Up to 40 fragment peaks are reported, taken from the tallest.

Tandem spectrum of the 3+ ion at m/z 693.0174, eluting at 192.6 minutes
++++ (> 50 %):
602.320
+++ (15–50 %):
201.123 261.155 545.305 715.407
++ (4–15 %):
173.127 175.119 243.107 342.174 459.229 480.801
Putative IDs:
- VTDAATMDVVEMVLGGQVNK | very likely, 90%
PTMs: none
Elemental formula: C87H149N23O31S2
Precursor error: +3.5 ppm
Explained intensity: 90%
Bond coverage: 5 of 19
Protein match: Acetylglutamate kinase (argB, Q9HTN2)
Location: 91-110
Species: Pseudomonas aeruginosa
Explained peaks: 602.320 -> y6+ | 715.407 -> y7+ | 261.155 -> y2+ | 201.123 -> b2+ | 545.305 -> y5+ | 342.174 -> internal QVN | 459.229 -> internal VVEM | 243.107 -> internal GGQ | 173.127 -> a2+

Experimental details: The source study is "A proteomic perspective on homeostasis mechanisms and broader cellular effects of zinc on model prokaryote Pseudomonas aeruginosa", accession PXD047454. Source organism: Pseudomonas aeruginosa PAO1. The proteins were cleaved with trypsin. Instrument: Q Exactive.